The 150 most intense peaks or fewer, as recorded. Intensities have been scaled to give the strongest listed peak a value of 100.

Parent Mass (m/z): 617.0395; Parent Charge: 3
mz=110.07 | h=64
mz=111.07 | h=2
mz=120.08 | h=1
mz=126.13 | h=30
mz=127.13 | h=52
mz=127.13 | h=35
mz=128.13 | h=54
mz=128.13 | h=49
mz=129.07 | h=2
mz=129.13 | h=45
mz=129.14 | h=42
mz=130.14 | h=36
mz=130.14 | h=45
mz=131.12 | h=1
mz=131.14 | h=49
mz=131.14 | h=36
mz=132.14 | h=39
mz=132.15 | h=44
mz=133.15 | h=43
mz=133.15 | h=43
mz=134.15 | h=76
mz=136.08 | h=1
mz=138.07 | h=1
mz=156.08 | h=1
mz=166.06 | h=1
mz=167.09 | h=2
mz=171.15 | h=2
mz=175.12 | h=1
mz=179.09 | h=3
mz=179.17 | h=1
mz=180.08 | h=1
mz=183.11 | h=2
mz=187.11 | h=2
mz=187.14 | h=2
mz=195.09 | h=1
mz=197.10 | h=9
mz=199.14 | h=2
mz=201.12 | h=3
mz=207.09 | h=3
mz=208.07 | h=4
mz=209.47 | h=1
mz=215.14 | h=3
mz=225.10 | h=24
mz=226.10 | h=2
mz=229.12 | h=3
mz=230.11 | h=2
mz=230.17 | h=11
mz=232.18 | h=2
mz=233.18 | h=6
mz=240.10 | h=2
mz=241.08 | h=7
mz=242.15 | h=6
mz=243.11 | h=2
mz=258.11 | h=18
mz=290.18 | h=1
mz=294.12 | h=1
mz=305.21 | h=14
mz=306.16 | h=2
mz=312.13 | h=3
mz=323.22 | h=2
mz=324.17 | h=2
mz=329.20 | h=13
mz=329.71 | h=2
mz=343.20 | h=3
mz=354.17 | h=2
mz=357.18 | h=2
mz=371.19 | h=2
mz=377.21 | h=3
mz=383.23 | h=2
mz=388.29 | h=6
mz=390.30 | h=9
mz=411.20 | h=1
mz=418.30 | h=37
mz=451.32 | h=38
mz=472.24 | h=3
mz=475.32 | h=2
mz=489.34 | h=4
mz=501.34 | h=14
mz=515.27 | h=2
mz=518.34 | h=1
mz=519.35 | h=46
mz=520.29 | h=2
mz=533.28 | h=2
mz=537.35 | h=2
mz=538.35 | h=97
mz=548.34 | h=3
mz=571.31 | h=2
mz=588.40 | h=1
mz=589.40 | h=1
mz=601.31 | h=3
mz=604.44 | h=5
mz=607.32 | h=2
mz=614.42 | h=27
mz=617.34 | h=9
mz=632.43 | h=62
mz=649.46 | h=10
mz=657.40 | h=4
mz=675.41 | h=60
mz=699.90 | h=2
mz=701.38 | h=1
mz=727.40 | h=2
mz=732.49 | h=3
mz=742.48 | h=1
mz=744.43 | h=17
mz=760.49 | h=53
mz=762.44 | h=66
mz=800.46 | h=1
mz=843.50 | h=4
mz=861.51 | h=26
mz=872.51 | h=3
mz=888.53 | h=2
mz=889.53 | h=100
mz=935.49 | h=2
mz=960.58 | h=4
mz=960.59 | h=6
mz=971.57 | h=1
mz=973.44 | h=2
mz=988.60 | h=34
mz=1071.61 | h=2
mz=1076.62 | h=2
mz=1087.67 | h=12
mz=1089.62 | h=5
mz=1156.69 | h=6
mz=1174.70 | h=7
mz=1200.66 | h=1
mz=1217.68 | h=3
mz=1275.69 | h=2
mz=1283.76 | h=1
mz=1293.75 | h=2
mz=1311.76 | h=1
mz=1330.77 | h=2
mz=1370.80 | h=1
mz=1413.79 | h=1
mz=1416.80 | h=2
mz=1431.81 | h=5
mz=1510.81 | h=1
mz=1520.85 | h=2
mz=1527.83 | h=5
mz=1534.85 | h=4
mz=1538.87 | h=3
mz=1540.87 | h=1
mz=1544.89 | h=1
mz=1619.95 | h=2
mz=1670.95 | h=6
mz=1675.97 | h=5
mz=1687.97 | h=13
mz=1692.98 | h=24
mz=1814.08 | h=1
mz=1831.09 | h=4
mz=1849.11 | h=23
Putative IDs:
1) (+304.21)-ITLQEVVSHSK(+304.21) (almost certain)
Theoretical neutral mass: 1848.0966 Da; Error: +0.0 ppm; Cleavages seen: 10 of 10; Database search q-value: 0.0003; Protein match: Ras GTPase-activating-like protein IQGAP1 isoform X1 (IQGAP1, A0A9F2WI77); Protein positions: 874-884; Organism: Python bivittatus; Precursor neutral mass: 1848.097 Da; Order not shown by the fragments: none
Explained peaks:
889.53: b5
538.35: y2
134.15: reporter ion
762.44: y4
110.07: imm H
632.43: b3
675.41: y3
128.13: reporter ion
760.49: b4
127.13: reporter ion
131.14: reporter ion
128.13: reporter ion
519.35: b2
130.14: reporter ion
129.13: reporter ion
132.15: reporter ion
133.15: reporter ion
133.15: reporter ion
129.14: reporter ion
132.14: reporter ion
451.32: y1
418.30: b1
131.14: reporter ion
130.14: reporter ion
127.13: reporter ion
988.60: b6
126.13: reporter ion
614.42: b3-H2O
861.51: y5
225.10: int. SH
1849.11: prec
258.11: int. QE
744.43: y4-H2O
305.21: intact tag
501.34: b2-H2O
329.20: y3-H2O^2+
1087.67: b7
390.30: a1
197.10: int. SH-CO
1174.70: b8
242.15: int. LQ
1156.69: b8-H2O
604.44: a3
1431.81: y10
1089.62: y7
657.40: y3-H2O
843.50: y5-H2O
960.58: y6
343.20: int. TLQ
872.51: b5-NH3
312.13: int. SHS
732.49: a4
215.14: int. TL
1217.68: y8
472.24: int. TLQE
229.12: int. EV
207.09: int. SH-H2O
201.12: int. EV-CO
1071.61: y7-H2O
187.11: int. VS
357.18: int. QEV
240.10: int. QE-H2O
371.19: int. LQE
329.71: y3-H2O^2+ isotope
171.15: int. VV-CO
111.07: imm H isotope
187.14: int. TL-CO
1293.75: b9-H2O
1330.77: y9
230.11: int. QE-CO
306.16: int. VSH-H2O
226.10: int. SH isotope
324.17: int. VSH
699.90: b10^2+
199.14: int. VV
1413.79: y10-H2O
971.57: b6-NH3
294.12: int. SHS-H2O
1283.76: a9
1200.66: y8-NH3
411.20: int. VSHS
1311.76: b9
742.48: b4-H2O

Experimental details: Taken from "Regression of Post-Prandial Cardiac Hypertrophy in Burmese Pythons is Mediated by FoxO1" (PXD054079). The origin of the sample is Python bivittatus. Conditions of this sample: material: heart ventricle tissue; mixed: pooled feeding timepoints (TMT multiplex). Digestion: trypsin. MS instrument: Q Exactive HF-X. The software merged each recognised isotope cluster into one peak at charge 1.